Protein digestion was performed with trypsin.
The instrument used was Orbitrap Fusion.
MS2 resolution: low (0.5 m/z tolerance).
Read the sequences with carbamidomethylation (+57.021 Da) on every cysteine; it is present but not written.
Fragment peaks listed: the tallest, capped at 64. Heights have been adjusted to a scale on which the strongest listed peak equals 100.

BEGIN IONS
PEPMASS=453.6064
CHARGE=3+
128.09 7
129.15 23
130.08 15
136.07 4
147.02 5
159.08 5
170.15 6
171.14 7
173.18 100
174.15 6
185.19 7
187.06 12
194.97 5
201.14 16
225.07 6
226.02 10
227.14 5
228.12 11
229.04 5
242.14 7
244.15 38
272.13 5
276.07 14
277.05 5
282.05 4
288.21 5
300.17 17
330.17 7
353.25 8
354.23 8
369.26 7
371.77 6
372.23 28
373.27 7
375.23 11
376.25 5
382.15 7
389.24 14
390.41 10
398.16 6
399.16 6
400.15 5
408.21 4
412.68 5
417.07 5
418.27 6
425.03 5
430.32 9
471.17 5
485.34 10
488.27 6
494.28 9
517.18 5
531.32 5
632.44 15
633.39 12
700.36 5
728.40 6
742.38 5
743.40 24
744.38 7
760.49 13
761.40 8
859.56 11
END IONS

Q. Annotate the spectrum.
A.
244.15	y2 +PK
372.23	y3 +K
485.34	y4 +L
632.44	y5 +F
760.49	y6 +Q
859.56	y7 +V
430.32	y7^2+
201.14	b2 +SI
330.17	b3 +E
300.17	b6^2+ +GLV
494.28	b9^2+ +QFL
129.15	y1-H2O
369.26	b4-H2O
173.18	a2
373.27	y3 isotope
761.40	y6 isotope

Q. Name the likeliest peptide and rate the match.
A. SIEGLVQFLKPK
Probability: 0.99

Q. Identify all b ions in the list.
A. b2, b3, b6 and b9.